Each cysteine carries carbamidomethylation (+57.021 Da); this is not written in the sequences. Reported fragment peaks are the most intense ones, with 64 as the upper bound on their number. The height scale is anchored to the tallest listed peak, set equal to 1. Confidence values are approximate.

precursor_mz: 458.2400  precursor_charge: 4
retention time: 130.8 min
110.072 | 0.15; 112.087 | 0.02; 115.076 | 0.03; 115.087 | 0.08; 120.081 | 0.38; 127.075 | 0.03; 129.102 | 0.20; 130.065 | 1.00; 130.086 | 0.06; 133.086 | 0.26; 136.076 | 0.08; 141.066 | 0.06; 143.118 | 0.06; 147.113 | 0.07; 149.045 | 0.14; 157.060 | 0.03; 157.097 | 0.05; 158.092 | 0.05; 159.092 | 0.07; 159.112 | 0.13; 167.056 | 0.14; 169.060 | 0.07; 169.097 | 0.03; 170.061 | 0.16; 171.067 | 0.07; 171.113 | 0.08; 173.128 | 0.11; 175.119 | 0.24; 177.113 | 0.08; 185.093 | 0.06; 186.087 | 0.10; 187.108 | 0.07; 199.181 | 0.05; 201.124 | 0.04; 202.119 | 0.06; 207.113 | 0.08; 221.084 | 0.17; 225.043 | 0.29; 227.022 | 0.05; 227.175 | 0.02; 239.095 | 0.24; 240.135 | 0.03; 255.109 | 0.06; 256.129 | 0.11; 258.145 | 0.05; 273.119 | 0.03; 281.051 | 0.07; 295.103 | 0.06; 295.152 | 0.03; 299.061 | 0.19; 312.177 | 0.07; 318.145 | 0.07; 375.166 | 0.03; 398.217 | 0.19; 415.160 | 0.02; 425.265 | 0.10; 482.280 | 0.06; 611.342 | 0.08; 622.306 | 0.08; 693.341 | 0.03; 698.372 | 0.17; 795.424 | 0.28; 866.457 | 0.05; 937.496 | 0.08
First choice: ANSFTVSSVAAPSWLHR
Reliability: very strong
Mods: none; Intensity explained: 34%; Cleavages seen: 10 of 16; Protein: Vigilin (HDLBP, Q00341); Species: Homo sapiens; Precursor neutral mass: 1828.931 Da; Order not shown by the fragments: A1-N2, F4-V9
Peak assignments:
110.072,immonium H
112.087,immonium R-NH3
120.081,immonium F
158.092,a2
159.092,immonium W
169.060,b2-NH3
175.119,y1
186.087,b2
240.135,int(AAP)
255.109,b3-H2O
256.129,int(APS)
258.145,int(SVA)
273.119,b3
295.152,y2-NH3
312.177,y2
398.217,y6^2
425.265,y3
611.342,y4
698.372,y5
795.424,y6
866.457,y7
937.496,y8

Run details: The origin of the sample is Homo sapiens. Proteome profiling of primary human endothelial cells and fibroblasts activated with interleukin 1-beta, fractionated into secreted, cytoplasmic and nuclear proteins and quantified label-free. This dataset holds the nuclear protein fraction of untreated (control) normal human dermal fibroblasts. Cleaved with trypsin. Frag. method: HCD.